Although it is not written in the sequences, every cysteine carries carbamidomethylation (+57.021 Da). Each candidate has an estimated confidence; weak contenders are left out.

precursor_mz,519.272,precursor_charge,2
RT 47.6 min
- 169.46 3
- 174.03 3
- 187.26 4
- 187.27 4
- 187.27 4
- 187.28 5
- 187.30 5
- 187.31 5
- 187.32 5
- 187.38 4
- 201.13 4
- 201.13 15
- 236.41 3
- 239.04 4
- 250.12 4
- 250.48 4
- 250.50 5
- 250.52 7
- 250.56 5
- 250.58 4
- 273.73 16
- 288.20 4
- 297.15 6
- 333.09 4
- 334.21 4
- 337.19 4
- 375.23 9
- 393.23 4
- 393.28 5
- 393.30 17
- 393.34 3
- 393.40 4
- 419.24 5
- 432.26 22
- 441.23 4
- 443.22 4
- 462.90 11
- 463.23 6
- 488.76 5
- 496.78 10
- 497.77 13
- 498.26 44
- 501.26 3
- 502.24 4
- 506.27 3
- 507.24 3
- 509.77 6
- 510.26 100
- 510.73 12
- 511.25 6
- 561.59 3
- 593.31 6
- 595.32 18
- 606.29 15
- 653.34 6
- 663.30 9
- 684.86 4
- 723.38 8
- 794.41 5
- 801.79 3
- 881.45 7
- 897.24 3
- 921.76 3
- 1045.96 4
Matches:
1) [+43.0058]-LSAQYGSLR (confidence 0.85)
2) something unlisted (confidence 0.15)
PTMs: carbamylation on the N-terminus; Chemical formula: C44H72N14O15; Explained intensity: 39%; Backbone bonds with an ion: 7 of 8; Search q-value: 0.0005; Observed mass: 1036.529 Da; Order not fixed by the main ion series: L8-R9
Matched peaks: 510.26 p-H2O++, 432.26 y4, 595.32 y5, 606.29 b5, 663.30 b6, 375.23 y3, 723.38 y6, 881.45 y8, 297.15 b3-H2O, 794.41 y7, 288.20 y2, 441.23 y8++, 443.22 b4

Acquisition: Peptides were produced with trypsin as the protease. Recorded with CID fragmentation (instrument: LTQ Orbitrap).